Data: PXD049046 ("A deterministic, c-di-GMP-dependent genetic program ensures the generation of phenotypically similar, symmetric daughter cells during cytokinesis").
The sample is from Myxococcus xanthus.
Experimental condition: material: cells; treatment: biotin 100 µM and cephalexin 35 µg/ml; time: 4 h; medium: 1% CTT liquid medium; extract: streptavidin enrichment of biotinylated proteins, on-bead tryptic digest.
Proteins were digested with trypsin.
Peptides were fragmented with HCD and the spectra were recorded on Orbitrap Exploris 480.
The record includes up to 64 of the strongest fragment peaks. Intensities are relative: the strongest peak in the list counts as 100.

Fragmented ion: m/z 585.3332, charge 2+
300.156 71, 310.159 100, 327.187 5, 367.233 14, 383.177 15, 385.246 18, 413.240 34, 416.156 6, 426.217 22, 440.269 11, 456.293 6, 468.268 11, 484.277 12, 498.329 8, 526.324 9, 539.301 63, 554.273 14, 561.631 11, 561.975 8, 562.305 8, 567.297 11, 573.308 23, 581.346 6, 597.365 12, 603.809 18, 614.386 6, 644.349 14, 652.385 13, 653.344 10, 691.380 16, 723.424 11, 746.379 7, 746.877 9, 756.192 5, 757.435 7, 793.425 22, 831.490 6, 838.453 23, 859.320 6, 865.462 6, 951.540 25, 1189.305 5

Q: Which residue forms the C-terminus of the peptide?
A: Serine, written S.

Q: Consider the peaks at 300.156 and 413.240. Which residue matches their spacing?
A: They sit 113.084 apart, and that matches leucine or isoleucine (L/I) (residue mass 113.084).

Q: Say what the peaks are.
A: b3 = 300.156, a4 = 385.246, b4 = 413.240, a5 = 498.329, b5 = 526.324, int LAK(+226.08) = 539.301, y3 = 573.308, b6 = 597.365, y4 = 644.349, int ILAK(+226.08) = 652.385, y5 = 757.435, b7 = 951.540

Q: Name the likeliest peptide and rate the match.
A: LDAILAK(+226.08)LS
Chance of being right: 90%

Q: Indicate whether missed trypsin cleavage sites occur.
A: No, none.

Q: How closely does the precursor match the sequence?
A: Theoretical m/z 585.3336; mass error -0.6 ppm.

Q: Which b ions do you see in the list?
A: b3, b4, b5, b6 and b7.

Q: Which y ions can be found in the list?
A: y3, y4 and y5.